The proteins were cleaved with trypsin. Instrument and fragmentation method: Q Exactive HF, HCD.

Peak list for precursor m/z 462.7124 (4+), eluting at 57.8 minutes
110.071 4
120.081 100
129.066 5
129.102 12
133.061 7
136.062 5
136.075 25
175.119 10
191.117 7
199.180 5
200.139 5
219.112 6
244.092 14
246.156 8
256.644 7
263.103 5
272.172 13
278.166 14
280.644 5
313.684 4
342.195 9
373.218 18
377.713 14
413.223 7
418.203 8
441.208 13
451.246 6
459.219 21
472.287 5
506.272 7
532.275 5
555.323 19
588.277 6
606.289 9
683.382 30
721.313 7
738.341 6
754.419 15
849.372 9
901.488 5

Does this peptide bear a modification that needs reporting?
Yes, namely phosphorylation on T13.

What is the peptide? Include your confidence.
#1 KDGGTFDQFAGAT(+79.97)VTPR: 0.99

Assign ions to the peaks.
120.08 = imm F, 129.07 = internal-AG, 175.12 = y1, 191.12 = internal-FA-CO, 219.11 = internal-FA, 244.09 = internal-DQ, 263.10 = internal-FD, 272.17 = y2, 278.17 = y5-H3PO4++, 313.68 = y6-H3PO4++, 342.20 = y7-H3PO4++, 373.22 = y3, 377.71 = y8-H3PO4++, 441.21 = b5-H2O, 451.25 = y9-H3PO4++, 459.22 = b5, 472.29 = y4, 555.32 = y5-H3PO4, 588.28 = b6-H2O, 606.29 = b6, 683.38 = y7-H3PO4, 721.31 = b7, 754.42 = y8-H3PO4, 849.37 = b8, 901.49 = y9-H3PO4

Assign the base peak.
At m/z 120.081: imm F, corresponding to the immonium ion of phenylalanine.

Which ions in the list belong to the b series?
b5, b6, b7 and b8.